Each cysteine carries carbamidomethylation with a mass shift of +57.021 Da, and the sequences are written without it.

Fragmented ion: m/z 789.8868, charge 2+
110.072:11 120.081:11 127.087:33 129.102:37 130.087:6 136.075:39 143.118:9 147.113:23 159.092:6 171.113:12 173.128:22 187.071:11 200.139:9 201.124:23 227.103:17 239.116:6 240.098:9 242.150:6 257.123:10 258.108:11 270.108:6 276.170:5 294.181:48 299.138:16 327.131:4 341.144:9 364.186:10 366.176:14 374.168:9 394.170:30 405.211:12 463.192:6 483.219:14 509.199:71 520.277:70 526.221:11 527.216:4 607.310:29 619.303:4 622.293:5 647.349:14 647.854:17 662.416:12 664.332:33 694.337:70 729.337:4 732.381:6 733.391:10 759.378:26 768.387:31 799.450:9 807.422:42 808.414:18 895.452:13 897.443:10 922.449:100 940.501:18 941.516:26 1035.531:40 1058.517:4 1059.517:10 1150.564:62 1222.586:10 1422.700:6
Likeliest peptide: EGAK[+43.0058]DIDISSPEFK (good, 85%); alternatively [+43.0058]-EGAKDIDISSPEFK (speculative, 15%)
Modified residues: carbamylation on K4
Formula: C68H107N17O26
Calculated monoisotopic mass: 1577.7573 Da
Intensity explained: 52%
Backbone bonds with an ion: 11 of 13
From protein: Neuroblast differentiation-associated protein AHNAK (AHNAK, Q09666)
Location: 168-181
Measured neutral mass: 1577.759 Da
Order not fixed by the main ion series: E1-G2, P11-E12
Matched peaks, assuming the first:
110.072 11 n/a
120.081 11 imm F
127.087 33 n/a
129.102 37 y1-H2O
130.087 6 y1-NH3
136.075 39 n/a
143.118 9 n/a
147.113 23 y1
159.092 6 n/a
171.113 12 n/a
173.128 22 IS-CO internal
187.071 11 b2
200.139 9 n/a
201.124 23 IS internal
227.103 17 PE internal
239.116 6 n/a
240.098 9 b3-H2O
242.150 6 n/a
257.123 10 n/a
258.108 11 b3
270.108 6 n/a
276.170 5 y2-H2O
294.181 48 y2
299.138 16 n/a
327.131 4 n/a
341.144 9 n/a
364.186 10 n/a
366.176 14 n/a
374.168 9 PEF internal
394.170 30 n/a
405.211 12 y3-H2O
463.192 6 n/a
483.219 14 n/a
509.199 71 n/a
520.277 70 y4
526.221 11 b5-H2O
527.216 4 b5-NH3
607.310 29 y5
619.303 4 n/a
622.293 5 n/a
647.349 14 n/a
647.854 17 n/a
662.416 12 n/a
664.332 33 n/a
694.337 70 y6
729.337 4 n/a
732.381 6 n/a
733.391 10 n/a
759.378 26 n/a
768.387 31 n/a
799.450 9 n/a
807.422 42 y7
808.414 18 n/a
895.452 13 n/a
897.443 10 n/a
922.449 100 y8
940.501 18 n/a
941.516 26 n/a
1035.531 40 y9
1058.517 4 n/a
1059.517 10 n/a
1150.564 62 y10
1222.586 10 n/a
1422.700 6 n/a

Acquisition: The sample derives from Homo sapiens. The sample: strain: LoVo. enzyme=trypsin. Fragmented using HCD.